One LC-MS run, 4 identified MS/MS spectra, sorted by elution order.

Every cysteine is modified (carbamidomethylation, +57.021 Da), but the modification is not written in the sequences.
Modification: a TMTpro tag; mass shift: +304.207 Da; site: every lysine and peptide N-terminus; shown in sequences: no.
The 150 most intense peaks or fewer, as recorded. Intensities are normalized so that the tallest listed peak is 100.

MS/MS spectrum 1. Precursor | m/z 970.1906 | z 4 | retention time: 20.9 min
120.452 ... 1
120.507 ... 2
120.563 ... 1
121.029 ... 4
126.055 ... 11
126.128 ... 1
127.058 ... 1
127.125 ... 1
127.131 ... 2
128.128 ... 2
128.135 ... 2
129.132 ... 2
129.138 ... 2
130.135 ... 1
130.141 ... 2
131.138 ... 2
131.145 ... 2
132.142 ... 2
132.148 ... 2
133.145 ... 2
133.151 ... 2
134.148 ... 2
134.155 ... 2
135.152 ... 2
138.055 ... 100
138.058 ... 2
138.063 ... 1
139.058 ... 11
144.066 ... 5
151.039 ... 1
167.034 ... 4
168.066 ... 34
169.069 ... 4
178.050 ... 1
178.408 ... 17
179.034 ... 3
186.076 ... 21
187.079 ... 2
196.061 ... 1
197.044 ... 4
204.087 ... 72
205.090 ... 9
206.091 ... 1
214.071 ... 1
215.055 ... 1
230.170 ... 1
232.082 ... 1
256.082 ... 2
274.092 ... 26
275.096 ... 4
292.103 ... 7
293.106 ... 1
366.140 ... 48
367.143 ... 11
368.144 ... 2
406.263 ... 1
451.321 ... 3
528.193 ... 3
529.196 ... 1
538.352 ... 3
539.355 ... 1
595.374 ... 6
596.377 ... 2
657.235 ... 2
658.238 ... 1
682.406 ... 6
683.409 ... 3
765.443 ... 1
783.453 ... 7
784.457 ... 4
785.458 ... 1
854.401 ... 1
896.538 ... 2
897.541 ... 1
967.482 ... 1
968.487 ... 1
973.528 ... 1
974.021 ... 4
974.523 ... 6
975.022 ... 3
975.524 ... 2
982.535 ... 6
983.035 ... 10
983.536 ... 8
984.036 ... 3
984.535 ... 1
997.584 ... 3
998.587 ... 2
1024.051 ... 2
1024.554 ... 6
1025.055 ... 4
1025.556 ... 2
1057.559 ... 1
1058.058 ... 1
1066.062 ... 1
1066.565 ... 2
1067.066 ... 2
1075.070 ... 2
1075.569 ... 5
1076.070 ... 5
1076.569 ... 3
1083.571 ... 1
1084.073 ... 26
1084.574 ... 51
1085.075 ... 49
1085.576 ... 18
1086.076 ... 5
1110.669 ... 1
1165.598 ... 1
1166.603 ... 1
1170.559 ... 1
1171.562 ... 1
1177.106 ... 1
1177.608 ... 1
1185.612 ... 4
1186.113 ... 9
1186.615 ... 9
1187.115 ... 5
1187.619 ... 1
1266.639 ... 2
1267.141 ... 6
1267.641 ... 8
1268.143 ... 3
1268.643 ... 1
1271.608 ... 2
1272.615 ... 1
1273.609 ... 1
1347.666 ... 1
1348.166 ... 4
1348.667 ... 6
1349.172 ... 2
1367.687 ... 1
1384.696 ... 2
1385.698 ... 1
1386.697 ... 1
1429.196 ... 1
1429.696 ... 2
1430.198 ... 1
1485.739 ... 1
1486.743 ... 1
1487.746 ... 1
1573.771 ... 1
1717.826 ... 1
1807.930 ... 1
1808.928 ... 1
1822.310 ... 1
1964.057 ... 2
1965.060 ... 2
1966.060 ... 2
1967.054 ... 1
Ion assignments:
138.055,ox HexNAc fragment
204.087,ox HexNAc
1084.574,Y1 2+ isotope
1085.075,Y1 2+ 2nd isotope
366.140,ox HexHexNAc
168.066,ox HexNAc-2H2O
1084.073,Y1 2+
274.092,ox NeuAc-H2O
186.076,ox HexNAc-H2O
1085.576,Y1 2+ 3rd isotope
367.143,ox HexHexNAc isotope
139.058,ox HexNAc fragment isotope
983.035,Y0 2+ isotope
205.090,ox HexNAc isotope
1186.615,Y2 2+ 2nd isotope
1186.113,Y2 2+ isotope
983.536,Y0 2+ 2nd isotope
1267.641,Y3 2+ 2nd isotope
783.453,y5
292.103,ox NeuAc
1267.141,Y3 2+ isotope
682.406,y4
595.374,y3
982.535,Y0 2+
1187.115,Y2 2+ 3rd isotope
144.066,ox HexNAc fragment
275.096,ox NeuAc-H2O isotope
1185.612,Y2 2+
169.069,ox HexNAc-2H2O isotope
784.457,y5 isotope
451.321,y1
1268.143,Y3 2+ 3rd isotope
538.352,y2
984.036,Y0 2+ 3rd isotope
528.193,ox Hex2HexNAc
683.409,y4 isotope
997.584,y7
1266.639,Y3 2+
896.538,y6
1965.060,Y0 isotope
368.144,ox HexHexNAc 2nd isotope
128.135,tag reporter
130.141,tag reporter
187.079,ox HexNAc-H2O isotope
131.145,tag reporter
998.587,y7 isotope
657.235,ox HexHexNAcNeuAc
133.151,tag reporter
596.377,y3 isotope
129.132,tag reporter
127.131,tag reporter
132.148,tag reporter
134.155,tag reporter
134.148,tag reporter
128.128,tag reporter
131.138,tag reporter
133.145,tag reporter
132.142,tag reporter
135.152,tag reporter
1966.060,Y0 2nd isotope
1964.057,Y0
129.138,tag reporter
130.135,tag reporter
126.128,tag reporter
967.482,b6
406.263,b1
897.541,y6 isotope
127.125,tag reporter
785.458,y5 2nd isotope
1347.666,Y4 2+
293.106,ox NeuAc isotope
854.401,b5
1110.669,y8
529.196,ox Hex2HexNAc isotope
206.091,ox HexNAc 2nd isotope
968.487,b6 isotope
539.355,y2 isotope
658.238,ox HexHexNAcNeuAc isotope
1967.054,Y0 3rd isotope
Sequence: TCSSN[+1913.6770]LTLTSGSK (90%)

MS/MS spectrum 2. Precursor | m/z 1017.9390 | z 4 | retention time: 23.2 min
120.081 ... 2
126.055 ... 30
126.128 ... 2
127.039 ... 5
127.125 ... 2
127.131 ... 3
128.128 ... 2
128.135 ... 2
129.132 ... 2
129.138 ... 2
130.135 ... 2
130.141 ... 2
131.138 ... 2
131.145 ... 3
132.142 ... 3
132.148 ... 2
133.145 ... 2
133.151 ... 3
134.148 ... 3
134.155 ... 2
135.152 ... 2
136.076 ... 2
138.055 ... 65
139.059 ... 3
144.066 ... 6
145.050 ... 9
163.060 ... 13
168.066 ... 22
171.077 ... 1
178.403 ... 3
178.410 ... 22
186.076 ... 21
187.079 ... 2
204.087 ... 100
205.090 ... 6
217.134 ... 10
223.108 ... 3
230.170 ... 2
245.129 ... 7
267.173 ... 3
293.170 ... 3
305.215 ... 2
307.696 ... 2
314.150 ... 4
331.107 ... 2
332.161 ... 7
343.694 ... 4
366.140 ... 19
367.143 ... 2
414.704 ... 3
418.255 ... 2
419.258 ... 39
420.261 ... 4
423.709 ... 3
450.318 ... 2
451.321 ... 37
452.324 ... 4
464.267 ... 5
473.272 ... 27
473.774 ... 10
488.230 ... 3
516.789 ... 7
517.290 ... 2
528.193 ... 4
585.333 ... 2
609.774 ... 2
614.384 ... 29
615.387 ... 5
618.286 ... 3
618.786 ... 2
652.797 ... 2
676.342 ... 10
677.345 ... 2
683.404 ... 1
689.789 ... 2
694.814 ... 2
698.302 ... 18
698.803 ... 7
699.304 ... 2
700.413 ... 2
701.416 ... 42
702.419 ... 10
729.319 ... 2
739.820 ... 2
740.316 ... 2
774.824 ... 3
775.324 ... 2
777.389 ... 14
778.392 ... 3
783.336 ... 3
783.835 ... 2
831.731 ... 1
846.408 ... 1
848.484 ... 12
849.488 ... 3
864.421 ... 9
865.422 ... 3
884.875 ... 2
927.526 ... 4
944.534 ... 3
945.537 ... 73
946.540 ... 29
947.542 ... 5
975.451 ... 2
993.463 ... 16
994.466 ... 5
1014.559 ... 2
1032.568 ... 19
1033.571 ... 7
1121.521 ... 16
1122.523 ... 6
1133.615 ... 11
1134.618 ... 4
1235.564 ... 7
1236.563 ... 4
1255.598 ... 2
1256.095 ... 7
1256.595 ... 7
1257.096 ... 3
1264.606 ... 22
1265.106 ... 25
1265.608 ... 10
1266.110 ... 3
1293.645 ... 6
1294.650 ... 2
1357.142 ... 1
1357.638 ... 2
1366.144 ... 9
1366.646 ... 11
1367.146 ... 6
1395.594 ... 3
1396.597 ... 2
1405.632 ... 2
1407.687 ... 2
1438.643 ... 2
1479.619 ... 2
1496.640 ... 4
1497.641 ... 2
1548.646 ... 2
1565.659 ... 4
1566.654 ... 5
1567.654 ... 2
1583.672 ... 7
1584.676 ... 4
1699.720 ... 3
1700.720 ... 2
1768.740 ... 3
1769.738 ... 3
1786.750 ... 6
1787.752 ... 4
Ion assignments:
204.087,ox HexNAc
945.537,y5
138.055,ox HexNAc fragment
701.416,y3
419.258,b1
451.321,y1
946.540,y5 isotope
614.384,y2
473.272,y5 2+
1265.106,Y0 2+ isotope
1264.606,Y0 2+
168.066,ox HexNAc-2H2O
186.076,ox HexNAc-H2O
1032.568,y6
366.140,ox HexHexNAc
1121.521,b7
993.463,b6
777.389,b4
848.484,y4
1133.615,y7
1366.646,Y1 2+ isotope
217.134,internal-PF-CO
473.774,y5 2+ isotope
1265.608,Y0 2+ 2nd isotope
702.419,y3 isotope
676.342,b3
1366.144,Y1 2+
864.421,b5
1033.571,y6 isotope
1235.564,b8
516.789,y6 2+
1583.672,b11
332.161,internal-SPF
245.129,internal-PF
205.090,ox HexNAc isotope
1367.146,Y1 2+ 2nd isotope
1293.645,y8
1122.523,b7 isotope
144.066,ox HexNAc fragment
615.387,y2 isotope
994.466,b6 isotope
947.542,y5 2nd isotope
1566.654,b11-NH3
464.267,y5-H2O 2+
1584.676,b11 isotope
420.261,b1 isotope
528.193,ox Hex2HexNAc
1236.563,b8 isotope
1134.618,y7 isotope
927.526,y5-H2O
452.324,y1 isotope
1496.640,b10
314.150,internal-SPF-H2O
1565.659,b11-H2O
139.059,ox HexNAc fragment isotope
778.392,b4 isotope
849.488,y4 isotope
1395.594,b9
133.151,tag reporter
134.148,tag reporter
132.142,tag reporter
1266.110,Y0 2+ 3rd isotope
127.131,tag reporter
865.422,b5 isotope
131.145,tag reporter
128.128,tag reporter
1396.597,b9 isotope
128.135,tag reporter
129.132,tag reporter
129.138,tag reporter
517.290,y6 2+ isotope
133.145,tag reporter
130.135,tag reporter
131.138,tag reporter
132.148,tag reporter
1567.654,b11-NH3 isotope
367.143,ox HexHexNAc isotope
1294.650,y8 isotope
127.125,tag reporter
126.128,tag reporter
1407.687,y9
975.451,b6-H2O
136.076,imm(Y)
1497.641,b10 isotope
135.152,tag reporter
130.141,tag reporter
120.081,imm(F)
187.079,ox HexNAc-H2O isotope
1479.619,b10-NH3
305.215,whole tag
134.155,tag reporter
677.345,b3 isotope
1014.559,y6-H2O
307.696,y2 2+
846.408,b5-H2O
683.404,y3-H2O
Sequence: NPCTSEQN[+1540.5285]CTSPFSYK (90%)

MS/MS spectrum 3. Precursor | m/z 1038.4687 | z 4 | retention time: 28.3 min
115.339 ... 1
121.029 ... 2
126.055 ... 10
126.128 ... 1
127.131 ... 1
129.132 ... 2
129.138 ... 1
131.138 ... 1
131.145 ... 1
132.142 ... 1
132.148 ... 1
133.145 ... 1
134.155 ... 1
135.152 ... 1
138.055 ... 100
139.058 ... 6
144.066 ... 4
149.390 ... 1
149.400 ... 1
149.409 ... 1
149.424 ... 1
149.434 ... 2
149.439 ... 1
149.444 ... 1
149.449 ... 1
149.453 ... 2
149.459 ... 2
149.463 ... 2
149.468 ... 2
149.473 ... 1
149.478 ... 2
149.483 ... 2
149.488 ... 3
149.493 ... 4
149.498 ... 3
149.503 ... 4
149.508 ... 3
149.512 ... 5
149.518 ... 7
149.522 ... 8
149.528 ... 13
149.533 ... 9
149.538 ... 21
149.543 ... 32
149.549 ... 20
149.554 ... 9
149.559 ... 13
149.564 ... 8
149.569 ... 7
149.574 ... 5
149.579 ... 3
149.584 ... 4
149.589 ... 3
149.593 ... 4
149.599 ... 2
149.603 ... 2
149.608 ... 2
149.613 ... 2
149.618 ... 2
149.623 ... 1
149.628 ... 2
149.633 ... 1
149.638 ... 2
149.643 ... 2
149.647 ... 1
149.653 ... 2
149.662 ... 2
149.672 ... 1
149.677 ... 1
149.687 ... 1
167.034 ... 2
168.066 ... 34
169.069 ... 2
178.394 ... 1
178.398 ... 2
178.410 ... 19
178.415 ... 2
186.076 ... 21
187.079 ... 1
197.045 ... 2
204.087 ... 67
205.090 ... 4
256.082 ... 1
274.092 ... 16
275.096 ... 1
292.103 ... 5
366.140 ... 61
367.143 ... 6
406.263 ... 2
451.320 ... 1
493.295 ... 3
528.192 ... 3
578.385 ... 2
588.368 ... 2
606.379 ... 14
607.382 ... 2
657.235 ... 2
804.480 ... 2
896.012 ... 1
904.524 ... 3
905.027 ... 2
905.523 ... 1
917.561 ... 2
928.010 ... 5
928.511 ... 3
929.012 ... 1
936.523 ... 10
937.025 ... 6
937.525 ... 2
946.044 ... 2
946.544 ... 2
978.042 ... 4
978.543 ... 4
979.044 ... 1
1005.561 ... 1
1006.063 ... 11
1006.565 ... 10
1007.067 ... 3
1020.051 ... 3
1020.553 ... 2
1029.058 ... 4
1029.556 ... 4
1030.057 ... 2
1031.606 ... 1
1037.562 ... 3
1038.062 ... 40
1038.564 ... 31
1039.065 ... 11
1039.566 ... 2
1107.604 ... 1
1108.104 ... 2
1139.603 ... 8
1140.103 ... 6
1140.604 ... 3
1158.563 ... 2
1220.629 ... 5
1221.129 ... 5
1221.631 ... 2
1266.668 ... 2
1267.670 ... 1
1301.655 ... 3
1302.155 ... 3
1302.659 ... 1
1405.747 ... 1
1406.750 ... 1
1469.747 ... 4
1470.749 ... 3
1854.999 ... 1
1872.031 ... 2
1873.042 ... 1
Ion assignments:
138.055,ox HexNAc fragment
204.087,ox HexNAc
366.140,ox HexHexNAc
168.066,ox HexNAc-2H2O
186.076,ox HexNAc-H2O
274.092,ox NeuAc-H2O
606.379,b3
936.523,Y0 2+
1139.603,Y2 2+
367.143,ox HexHexNAc isotope
139.058,ox HexNAc fragment isotope
1140.103,Y2 2+ isotope
937.025,Y0 2+ isotope
1221.129,Y3 2+ isotope
1220.629,Y3 2+
292.103,ox NeuAc
144.066,ox HexNAc fragment
205.090,ox HexNAc isotope
1301.655,Y4 2+
528.192,ox Hex2HexNAc
1302.155,Y4 2+ isotope
1140.604,Y2 2+ 2nd isotope
493.295,b2
937.525,Y0 2+ 2nd isotope
169.069,ox HexNAc-2H2O isotope
578.385,a3
1872.031,Y0
1221.631,Y3 2+ 2nd isotope
607.382,b3 isotope
1266.668,y8
406.263,b1
917.561,b6
588.368,b3-H2O
657.235,ox HexHexNAcNeuAc
129.132,tag reporter
804.480,b5
187.079,ox HexNAc-H2O isotope
127.131,tag reporter
131.145,tag reporter
1302.659,Y4 2+ 2nd isotope
275.096,ox NeuAc-H2O isotope
1873.042,Y0 isotope
131.138,tag reporter
132.148,tag reporter
129.138,tag reporter
132.142,tag reporter
133.145,tag reporter
451.320,y1
134.155,tag reporter
1267.670,y8 isotope
135.152,tag reporter
1031.606,b7
126.128,tag reporter
Sequence: TSIPTINM[+15.9949]EN[+2278.8092]K (90%)

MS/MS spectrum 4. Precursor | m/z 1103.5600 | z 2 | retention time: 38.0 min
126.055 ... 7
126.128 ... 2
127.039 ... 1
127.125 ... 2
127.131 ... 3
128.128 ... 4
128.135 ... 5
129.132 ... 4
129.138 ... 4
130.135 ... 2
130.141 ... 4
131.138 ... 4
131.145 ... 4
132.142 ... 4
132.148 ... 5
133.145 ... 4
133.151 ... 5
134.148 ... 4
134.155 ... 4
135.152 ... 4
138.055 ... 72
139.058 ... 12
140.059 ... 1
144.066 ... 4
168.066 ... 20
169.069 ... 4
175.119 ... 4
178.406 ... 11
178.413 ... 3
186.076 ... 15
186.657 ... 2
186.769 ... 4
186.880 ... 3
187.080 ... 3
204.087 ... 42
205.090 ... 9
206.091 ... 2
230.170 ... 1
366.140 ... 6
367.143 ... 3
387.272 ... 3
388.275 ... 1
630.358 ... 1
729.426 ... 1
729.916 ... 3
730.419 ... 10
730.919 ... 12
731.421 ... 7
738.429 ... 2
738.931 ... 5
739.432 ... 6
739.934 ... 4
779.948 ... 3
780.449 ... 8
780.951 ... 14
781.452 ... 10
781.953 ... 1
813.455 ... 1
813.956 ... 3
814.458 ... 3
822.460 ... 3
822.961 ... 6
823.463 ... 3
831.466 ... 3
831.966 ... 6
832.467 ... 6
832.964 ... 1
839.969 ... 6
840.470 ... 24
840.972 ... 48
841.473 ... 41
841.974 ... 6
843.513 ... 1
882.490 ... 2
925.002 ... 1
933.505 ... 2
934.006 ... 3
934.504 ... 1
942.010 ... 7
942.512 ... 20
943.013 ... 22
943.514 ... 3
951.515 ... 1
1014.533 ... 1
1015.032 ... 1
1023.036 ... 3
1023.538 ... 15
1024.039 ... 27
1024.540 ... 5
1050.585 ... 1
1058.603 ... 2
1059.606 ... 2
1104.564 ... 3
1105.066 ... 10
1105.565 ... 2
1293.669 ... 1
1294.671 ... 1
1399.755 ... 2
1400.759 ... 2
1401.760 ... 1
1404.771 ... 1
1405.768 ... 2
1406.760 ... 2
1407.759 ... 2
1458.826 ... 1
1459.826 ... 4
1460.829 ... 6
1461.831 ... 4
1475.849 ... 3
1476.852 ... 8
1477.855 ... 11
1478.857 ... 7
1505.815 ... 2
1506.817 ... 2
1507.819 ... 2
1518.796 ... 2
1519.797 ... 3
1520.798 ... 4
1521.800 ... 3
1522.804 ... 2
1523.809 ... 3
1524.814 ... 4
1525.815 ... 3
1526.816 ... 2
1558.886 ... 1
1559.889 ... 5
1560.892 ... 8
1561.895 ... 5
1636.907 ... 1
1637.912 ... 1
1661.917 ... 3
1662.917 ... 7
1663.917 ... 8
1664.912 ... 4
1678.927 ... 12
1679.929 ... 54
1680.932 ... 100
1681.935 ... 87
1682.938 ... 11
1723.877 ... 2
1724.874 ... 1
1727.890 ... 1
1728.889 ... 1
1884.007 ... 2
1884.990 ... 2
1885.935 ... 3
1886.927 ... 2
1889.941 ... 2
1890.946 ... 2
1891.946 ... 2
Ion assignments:
138.055,ox HexNAc fragment
204.087,ox HexNAc
168.066,ox HexNAc-2H2O
186.076,ox HexNAc-H2O
139.058,ox HexNAc fragment isotope
1678.927,Y1
205.090,ox HexNAc isotope
366.140,ox HexHexNAc
839.969,Y1 2+
132.148,tag reporter
133.151,tag reporter
128.135,tag reporter
131.138,tag reporter
131.145,tag reporter
134.148,tag reporter
169.069,ox HexNAc-2H2O isotope
132.142,tag reporter
130.141,tag reporter
135.152,tag reporter
129.132,tag reporter
144.066,ox HexNAc fragment
175.119,y1
133.145,tag reporter
129.138,tag reporter
134.155,tag reporter
128.128,tag reporter
127.131,tag reporter
1475.849,Y0
367.143,ox HexHexNAc isotope
387.272,y3
127.125,tag reporter
130.135,tag reporter
126.128,tag reporter
206.091,ox HexNAc 2nd isotope
738.429,Y0 2+
388.275,y3 isotope
630.358,y5
729.426,y6
Sequence: N[+730.2644]NTIVNELVR (90%)

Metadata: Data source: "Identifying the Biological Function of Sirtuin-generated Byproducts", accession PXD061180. Source organism: Homo sapiens. Recorded for this sample: strain: HCT116; material: cell lysate; extract: soluble fraction after 48-58 °C heat gradient; multiplexed treatments: water control, O-acetyl-ADP-ribose, ADP-ribose, nicotinamide, NAD, AMP (1 mM each). Digestion: trypsin. MS2 spectra: HCD, acquired on Orbitrap Fusion Lumos.